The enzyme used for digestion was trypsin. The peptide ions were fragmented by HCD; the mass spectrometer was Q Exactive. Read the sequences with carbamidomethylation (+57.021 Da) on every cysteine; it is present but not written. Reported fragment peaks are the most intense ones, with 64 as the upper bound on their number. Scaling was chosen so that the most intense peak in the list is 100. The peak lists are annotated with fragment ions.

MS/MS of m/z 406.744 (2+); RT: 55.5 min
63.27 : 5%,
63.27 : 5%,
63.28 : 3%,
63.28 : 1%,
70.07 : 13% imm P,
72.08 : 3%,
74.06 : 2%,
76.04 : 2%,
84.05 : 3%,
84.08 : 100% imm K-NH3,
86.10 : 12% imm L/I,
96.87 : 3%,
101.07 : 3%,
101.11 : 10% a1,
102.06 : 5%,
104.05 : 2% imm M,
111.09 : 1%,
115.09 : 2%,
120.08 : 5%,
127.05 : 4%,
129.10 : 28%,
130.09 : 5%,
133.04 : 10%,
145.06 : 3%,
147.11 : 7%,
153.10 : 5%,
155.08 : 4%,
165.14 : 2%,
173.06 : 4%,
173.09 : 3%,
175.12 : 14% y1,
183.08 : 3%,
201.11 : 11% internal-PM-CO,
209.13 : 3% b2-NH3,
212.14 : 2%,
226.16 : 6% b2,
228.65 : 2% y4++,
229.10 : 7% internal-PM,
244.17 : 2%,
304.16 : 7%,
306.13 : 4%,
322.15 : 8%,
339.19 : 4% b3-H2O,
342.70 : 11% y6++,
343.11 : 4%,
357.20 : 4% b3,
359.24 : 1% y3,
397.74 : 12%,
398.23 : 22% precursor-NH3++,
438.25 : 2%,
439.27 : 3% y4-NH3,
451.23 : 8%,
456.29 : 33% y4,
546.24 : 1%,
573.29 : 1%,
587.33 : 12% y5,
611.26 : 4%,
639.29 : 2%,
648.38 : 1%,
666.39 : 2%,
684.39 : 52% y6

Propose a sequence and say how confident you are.
KPMPALR, probability 0.99

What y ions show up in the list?
y1, y3, y4, y5 and y6.